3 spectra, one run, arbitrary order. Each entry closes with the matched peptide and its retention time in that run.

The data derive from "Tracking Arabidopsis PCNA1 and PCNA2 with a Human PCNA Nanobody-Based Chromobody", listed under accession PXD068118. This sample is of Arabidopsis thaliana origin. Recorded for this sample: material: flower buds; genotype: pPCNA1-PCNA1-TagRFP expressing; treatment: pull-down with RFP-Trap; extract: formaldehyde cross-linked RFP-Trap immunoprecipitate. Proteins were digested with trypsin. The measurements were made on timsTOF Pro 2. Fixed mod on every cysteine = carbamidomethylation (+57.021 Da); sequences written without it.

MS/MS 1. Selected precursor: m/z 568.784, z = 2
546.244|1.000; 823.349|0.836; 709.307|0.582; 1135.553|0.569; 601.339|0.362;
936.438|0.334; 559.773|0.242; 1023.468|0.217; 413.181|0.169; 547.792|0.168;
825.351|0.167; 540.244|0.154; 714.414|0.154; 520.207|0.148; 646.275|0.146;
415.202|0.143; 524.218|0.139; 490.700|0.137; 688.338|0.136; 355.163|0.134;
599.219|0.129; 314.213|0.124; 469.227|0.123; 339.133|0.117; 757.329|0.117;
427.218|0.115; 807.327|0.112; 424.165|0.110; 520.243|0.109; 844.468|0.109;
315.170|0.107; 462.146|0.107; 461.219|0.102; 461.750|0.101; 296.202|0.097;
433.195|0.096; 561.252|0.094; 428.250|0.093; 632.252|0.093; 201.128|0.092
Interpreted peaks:
y(4): 546.24
y(5): 709.31
y(5)^2+: 355.16
y(6): 823.35
y(7): 936.44
y(8): 1023.47
b(3): 314.21
b(4): 428.25
b(3)-H2O: 296.20
prec-H2O^2+: 559.77
Top candidate: LSINYPNCR, 99%
RT (min): 26.9

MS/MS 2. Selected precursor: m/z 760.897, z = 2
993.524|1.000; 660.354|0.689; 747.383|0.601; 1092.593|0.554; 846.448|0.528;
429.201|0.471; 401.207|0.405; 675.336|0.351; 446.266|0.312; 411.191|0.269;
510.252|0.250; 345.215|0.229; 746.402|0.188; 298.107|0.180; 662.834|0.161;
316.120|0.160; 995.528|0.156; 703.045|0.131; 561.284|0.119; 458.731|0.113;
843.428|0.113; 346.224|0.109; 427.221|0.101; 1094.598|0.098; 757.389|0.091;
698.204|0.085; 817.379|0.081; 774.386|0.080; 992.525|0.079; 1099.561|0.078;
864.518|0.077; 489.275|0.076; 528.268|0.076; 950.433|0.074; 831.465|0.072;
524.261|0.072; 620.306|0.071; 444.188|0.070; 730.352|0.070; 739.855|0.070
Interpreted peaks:
y(3): 345.22
y(4): 446.27
y(5): 561.28
y(6): 660.35
y(7): 747.38
y(8): 846.45
y(9): 993.52
y(10): 1092.59
b(3): 316.12
b(4): 429.20
b(5): 528.27
b(6): 675.34
y(7)-NH3: 730.35
b(3)-H2O: 298.11
b(4)-H2O: 411.19
b(5)-H2O: 510.25
b(8)-H2O: 843.43
Top candidate: EADIVFVSVN(+0.98)TPTK, 99%
RT (min): 51.6

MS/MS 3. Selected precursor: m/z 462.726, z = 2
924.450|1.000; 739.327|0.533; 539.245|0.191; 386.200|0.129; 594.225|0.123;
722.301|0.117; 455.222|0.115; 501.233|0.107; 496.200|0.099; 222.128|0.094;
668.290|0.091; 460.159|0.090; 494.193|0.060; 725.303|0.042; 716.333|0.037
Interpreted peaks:
y(4): 539.25
y(5): 668.29
y(6): 739.33
b(4): 386.20
b(5): 501.23
y(6)-NH3: 722.30
prec: 924.45
Top candidate: GKAEDNYK, 99%
RT (min): 3.3